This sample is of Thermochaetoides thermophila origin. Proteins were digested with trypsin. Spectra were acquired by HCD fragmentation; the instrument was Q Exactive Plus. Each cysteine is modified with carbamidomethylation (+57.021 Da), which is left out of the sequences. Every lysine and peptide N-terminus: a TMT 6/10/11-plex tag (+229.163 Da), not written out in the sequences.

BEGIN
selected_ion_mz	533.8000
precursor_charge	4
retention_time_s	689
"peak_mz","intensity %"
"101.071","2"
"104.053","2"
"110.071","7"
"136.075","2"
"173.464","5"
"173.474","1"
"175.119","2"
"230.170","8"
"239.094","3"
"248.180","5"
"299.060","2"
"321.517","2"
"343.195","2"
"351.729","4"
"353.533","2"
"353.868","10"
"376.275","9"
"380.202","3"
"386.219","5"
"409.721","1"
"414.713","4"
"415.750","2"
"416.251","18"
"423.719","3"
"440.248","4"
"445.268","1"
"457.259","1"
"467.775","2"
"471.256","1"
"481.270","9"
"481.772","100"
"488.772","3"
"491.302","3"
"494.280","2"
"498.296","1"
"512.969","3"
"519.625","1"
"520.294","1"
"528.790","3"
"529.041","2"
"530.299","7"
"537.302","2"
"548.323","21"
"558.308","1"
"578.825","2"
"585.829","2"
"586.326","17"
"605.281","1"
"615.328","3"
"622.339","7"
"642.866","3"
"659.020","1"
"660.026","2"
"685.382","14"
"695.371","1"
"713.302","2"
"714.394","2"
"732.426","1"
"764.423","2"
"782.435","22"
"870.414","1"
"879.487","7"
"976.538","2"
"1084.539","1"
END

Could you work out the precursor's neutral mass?
It comes to 2131.171 Da, via (m/z − 1.00728) × 4.

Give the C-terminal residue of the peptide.
That is lysine (K).

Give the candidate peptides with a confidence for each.
- KDEMPPPPPHGDK (99%)

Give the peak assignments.
y1 = 376.275, y2 = 491.302, y3 = 548.323, y4 = 685.382, y4++ = 343.195, y5 = 782.435, y6 = 879.487, y6++ = 440.248, y7 = 976.538, y7++ = 488.772, y8++ = 537.302, y9++ = 585.829, b2++ = 351.729, b3++ = 416.251, b4++ = 481.772, b5++ = 530.299, b6++ = 578.825, y5-H2O = 764.423, y8-NH3++ = 528.790, immonium M = 104.053, immonium H = 110.071, cleaved tag = 230.170

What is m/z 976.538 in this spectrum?
Peak m/z 976.538 -> y7: the last 7 residues (PPPHGDK), charge 1+.

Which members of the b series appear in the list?
b2, b3, b4, b5 and b6.